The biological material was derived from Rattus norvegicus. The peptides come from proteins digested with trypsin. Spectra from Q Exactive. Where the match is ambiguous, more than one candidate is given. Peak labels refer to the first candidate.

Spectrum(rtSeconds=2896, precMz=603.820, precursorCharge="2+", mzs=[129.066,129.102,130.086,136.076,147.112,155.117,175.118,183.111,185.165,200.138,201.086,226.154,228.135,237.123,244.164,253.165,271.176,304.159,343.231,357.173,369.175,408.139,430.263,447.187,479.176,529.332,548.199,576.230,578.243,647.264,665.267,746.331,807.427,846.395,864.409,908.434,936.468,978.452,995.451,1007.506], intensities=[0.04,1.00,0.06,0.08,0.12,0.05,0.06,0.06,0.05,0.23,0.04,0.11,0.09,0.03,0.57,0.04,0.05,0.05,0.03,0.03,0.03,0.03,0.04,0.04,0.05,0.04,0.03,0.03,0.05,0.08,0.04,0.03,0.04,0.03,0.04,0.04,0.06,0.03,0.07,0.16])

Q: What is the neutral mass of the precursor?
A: Neutral mass = 2 × (m/z − 1.00728) = 1205.625 Da.

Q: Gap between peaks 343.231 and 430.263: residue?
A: With a residue mass of 87.032, serine (S) matches the gap of 87.032.

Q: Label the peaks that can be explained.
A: 147.11: y1 +K | 244.16: y2 +P | 343.23: y3 +V | 430.26: y4 +S | 529.33: y5 +V | 807.43: y7 +YD | 936.47: y8 +E | 1007.51: y9 +A | 200.14: b2 +AK | 271.18: b3 +A | 864.41: b8 | 129.10: y1-H2O | 130.09: y1-NH3 | 226.15: y2-H2O | 183.11: b2-NH3 | 253.17: b3-H2O | 846.40: b8-H2O | 201.09: int(AE) | 408.14: int(EYD) | 479.18: int(AEYD) | 136.08: immonium Y

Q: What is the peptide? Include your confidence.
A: AKAEYDVSVPK (near certain)

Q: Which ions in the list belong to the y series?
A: y1, y2, y3, y4, y5, y7, y8 and y9.

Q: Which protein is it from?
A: AHNAK nucleoprotein (Ahnak, A0ABK0LFP9), residues 1616 to 1626.